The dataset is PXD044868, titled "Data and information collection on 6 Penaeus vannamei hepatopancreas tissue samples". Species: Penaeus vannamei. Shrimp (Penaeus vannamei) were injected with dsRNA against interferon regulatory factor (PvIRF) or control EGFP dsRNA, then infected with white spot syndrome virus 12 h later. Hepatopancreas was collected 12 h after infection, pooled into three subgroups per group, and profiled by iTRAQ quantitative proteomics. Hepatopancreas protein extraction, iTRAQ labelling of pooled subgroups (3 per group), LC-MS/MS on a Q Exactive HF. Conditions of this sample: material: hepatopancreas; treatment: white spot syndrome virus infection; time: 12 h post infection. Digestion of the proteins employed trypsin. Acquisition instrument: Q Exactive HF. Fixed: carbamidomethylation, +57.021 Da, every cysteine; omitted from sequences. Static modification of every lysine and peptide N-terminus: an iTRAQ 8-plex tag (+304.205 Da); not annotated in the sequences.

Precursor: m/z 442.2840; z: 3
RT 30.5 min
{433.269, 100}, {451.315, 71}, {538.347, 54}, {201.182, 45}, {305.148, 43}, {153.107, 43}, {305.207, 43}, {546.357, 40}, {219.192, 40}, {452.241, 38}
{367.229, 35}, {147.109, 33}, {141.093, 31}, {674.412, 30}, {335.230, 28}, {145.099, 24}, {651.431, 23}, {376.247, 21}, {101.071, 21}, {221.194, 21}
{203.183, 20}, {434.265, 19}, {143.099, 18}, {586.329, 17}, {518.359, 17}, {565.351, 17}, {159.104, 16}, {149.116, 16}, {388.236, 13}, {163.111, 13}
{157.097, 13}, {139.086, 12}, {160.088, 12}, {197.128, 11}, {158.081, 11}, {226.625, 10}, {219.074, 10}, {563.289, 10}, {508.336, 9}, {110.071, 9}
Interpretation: AGIQLSK
P(correct): 99%
Close rivals: none in contention
Modifications: only the fixed ones | Intensity explained: 36% | Precursor neutral mass: 1323.830 Da
Assignments:
m/z 433.27: b2
m/z 451.32: y1
m/z 538.35: y2
m/z 546.36: b3
m/z 674.41: b4
m/z 651.43: y3
m/z 376.25: b1
m/z 101.07: imm. Q
m/z 518.36: a3